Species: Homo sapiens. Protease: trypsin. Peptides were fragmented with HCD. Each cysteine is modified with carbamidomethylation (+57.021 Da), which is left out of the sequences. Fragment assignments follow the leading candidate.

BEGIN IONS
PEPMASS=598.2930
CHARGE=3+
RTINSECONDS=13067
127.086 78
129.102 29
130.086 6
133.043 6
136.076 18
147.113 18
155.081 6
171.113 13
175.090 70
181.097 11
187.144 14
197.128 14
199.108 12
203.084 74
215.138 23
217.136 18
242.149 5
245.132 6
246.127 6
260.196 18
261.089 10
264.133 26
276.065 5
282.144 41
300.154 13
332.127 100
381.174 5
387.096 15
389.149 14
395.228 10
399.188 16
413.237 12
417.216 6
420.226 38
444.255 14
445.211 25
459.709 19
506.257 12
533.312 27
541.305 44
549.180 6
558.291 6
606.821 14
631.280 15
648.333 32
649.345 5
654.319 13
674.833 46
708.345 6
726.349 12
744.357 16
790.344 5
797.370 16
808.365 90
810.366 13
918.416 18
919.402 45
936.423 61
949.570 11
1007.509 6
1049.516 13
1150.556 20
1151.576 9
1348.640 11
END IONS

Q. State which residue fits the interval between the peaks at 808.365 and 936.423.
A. The distance between the peaks is 128.058, which fits the residue mass of glutamine (Q), 128.059.

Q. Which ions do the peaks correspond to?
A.
- 332.127: b3+
- 808.365: y6+
- 203.084: b2+
- 175.090: a2+
- 936.423: y7+
- 674.833: y11++
- 919.402: y7-NH3+
- 282.144: PTT-H2O internal
- 420.226: y3+
- 648.333: y5+
- 129.102: y1-H2O+
- 533.312: y4+
- 445.211: b4+
- 215.138: TI internal
- 1150.556: y9+
- 459.709: y7-H2O++
- 147.113: y1+
- 260.196: y2+
- 918.416: y7-H2O+
- 744.357: b7+
- 389.149: CDL internal
- 187.144: TI-CO internal
- 197.128: TI-H2O internal
- 171.113: PT-CO internal
- 1049.516: y8+
- 300.154: PTT internal
- 199.108: PT internal
- 413.237: IPTT internal
- 726.349: b7-H2O+
- 181.097: PT-H2O internal
- 261.089: ME internal
- 549.180: CDLC internal
- 133.043: imm C(cam)
- 417.216: a4+
- 130.086: y1-NH3+
- 276.065: CD internal
- 242.149: IQ internal

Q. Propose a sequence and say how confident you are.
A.
1. AMEIPTTIQCDLCLK, probability 99%

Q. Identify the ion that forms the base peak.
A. The ion observed at m/z 332.127 is b3+. It represents the first 3 residues (AME), charge 1+.